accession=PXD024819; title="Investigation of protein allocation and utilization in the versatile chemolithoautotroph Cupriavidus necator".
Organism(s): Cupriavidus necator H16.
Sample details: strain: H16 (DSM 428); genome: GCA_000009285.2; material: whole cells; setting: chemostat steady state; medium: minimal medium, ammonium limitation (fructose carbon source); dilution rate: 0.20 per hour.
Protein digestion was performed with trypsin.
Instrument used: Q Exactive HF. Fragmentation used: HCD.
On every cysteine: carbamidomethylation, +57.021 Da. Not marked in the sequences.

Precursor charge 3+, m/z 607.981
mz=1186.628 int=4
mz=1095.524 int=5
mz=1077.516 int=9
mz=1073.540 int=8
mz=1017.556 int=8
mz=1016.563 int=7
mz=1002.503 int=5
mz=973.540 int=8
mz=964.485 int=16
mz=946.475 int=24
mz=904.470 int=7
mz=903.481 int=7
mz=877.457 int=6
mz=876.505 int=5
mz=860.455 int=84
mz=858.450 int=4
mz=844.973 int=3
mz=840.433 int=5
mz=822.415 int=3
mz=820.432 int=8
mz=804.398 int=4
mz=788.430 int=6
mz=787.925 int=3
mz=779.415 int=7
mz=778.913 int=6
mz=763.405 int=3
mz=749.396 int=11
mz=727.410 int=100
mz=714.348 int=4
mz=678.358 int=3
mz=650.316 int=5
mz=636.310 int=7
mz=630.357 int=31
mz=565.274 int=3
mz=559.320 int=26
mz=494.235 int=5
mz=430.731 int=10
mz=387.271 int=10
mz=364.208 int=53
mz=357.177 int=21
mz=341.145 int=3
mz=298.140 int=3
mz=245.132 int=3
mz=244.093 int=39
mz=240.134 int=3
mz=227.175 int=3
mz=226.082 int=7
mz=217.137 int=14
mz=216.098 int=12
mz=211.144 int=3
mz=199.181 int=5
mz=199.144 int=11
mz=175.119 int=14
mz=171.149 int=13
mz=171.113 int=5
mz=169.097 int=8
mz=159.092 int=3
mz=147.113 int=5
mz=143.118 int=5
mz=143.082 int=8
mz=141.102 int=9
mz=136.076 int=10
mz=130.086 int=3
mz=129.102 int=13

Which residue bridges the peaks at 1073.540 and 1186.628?
The gap amounts to 113.088; the matching residue is leucine or isoleucine (L/I) at residue mass 113.084.

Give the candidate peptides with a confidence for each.
#1 AALDQHLAGSMPAGDLVR - almost certain

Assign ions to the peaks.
[(141.102, "internal PA-CO"), (143.082, "b2"), (169.097, "internal PA"), (175.119, "y1"), (216.098, "internal AGS"), (244.093, "internal DQ"), (341.145, "internal PAGD"), (357.177, "internal LDQ"), (364.208, "y7^2"), (387.271, "y3"), (494.235, "internal LDQH"), (559.320, "y5"), (630.357, "y6"), (636.310, "b6"), (727.410, "y7"), (749.396, "b7"), (820.432, "b8"), (840.433, "y16^2"), (858.450, "y8"), (877.457, "b9"), (946.475, "b10-H2O"), (964.485, "b10"), (1002.503, "y10"), (1073.540, "y11"), (1077.516, "b11-H2O"), (1095.524, "b11"), (1186.628, "y12")]

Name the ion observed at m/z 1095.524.
Assignment for m/z 1095.524: b11, i.e. the first 11 residues (AALDQHLAGSM), charge 1+.

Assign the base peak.
The signal at m/z 727.410 is annotated y7: the last 7 residues (PAGDLVR), charge 1+.

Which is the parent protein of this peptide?
Uncharacterized protein (H16_A1392, Q0KBU3), residues 14 to 31.

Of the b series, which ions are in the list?
b2, b6, b7, b8, b9, b10 and b11.